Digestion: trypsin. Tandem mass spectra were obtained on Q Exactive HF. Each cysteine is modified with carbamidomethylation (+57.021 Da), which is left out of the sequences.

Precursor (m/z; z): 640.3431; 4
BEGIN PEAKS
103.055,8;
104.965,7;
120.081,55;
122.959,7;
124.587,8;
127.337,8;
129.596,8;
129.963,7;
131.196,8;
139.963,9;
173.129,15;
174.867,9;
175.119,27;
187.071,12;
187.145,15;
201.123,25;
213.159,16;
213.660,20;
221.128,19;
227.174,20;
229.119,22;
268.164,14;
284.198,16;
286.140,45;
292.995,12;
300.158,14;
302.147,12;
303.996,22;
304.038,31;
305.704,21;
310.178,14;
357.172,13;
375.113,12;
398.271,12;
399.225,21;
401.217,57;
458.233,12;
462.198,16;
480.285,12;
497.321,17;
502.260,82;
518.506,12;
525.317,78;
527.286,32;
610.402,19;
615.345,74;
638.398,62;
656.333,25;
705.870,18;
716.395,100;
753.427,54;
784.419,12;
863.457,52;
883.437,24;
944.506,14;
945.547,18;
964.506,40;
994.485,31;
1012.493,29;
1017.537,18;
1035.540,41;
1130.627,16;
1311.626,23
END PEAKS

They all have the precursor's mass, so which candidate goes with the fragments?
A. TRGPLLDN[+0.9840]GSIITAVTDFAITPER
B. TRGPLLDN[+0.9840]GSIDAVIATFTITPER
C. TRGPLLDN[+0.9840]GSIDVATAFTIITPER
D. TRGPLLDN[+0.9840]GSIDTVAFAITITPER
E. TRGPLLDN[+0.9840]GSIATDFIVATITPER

(B)
For the b and y ions, the match counts are 11 for A, 15 for B, 10 for C, 10 for D and 10 for E.

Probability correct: 90%
Peak assignments: 175.12 -> y1+ +R, 401.22 -> y3+ +PE, 502.26 -> y4+ +T, 615.35 -> y5+ +I, 716.40 -> y6+ +T, 863.46 -> y7+ +F, 964.51 -> y8+ +T, 1035.54 -> y9+ +A, 1017.54 -> y19++, 525.32 -> b5+, 638.40 -> b6+ +L, 753.43 -> b7+ +D, 1012.49 -> b10+ +N[+0.9840]GS, 656.33 -> b13++ +IDA, 705.87 -> b14++ +V, 1130.63 -> y10-H2O+, 994.49 -> b10-H2O+, 497.32 -> a5+, 610.40 -> a6+, 173.13 -> internal-SI-CO, 187.07 -> internal-DA, 201.12 -> internal-SI, 213.16 -> internal-VI, 227.17 -> internal-LL, 229.12 -> internal-LD, 268.16 -> internal-GPL, 284.20 -> internal-AVI, 286.14 -> internal-DAV, 300.16 -> internal-IDA, 375.11 -> internal-DN[+0.9840]GS, 399.23 -> internal-IDAV, 120.08 -> immonium F